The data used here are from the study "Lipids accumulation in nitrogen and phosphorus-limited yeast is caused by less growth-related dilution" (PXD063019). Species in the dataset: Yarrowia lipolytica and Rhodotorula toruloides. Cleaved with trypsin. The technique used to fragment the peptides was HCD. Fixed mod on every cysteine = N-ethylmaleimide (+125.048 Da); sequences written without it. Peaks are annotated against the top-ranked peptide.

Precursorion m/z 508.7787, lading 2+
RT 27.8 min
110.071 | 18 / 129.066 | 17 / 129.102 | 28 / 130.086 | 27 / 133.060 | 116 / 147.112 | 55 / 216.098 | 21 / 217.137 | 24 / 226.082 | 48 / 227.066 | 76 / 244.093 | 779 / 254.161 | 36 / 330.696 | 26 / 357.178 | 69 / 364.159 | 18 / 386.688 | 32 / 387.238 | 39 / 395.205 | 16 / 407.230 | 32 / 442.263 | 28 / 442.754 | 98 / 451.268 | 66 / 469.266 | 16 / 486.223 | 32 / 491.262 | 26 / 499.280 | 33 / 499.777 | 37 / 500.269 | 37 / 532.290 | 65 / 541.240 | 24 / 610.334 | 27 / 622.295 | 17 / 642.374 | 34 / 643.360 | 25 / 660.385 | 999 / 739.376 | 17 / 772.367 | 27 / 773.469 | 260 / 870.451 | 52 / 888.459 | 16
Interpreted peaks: 147.112 is y1; 407.230 is y3; 660.385 is y5; 330.696 is y5^2+; 773.469 is y6; 387.238 is y6^2+; 451.268 is y7^2+; 244.093 is b2; 357.178 is b3; 610.334 is b5; 870.451 is b7; 129.102 is y1-H2O; 130.086 is y1-NH3; 643.360 is y5-NH3; 442.754 is y7-NH3^2+; 226.082 is b2-H2O; 227.066 is b2-NH3; 216.098 is a2; 499.777 is precursor-H2O^2+; 500.269 is precursor-NH3^2+; 254.161 is int PR
Match: DQIPRPYK, near certain
PTMs: none | Formula: C46H73N13O13 | Calculated mass: 1015.5451 Da | Mass error: -2.2 ppm | Matched intensity: 83% | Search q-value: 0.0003 | Measured neutral mass: 1015.543 Da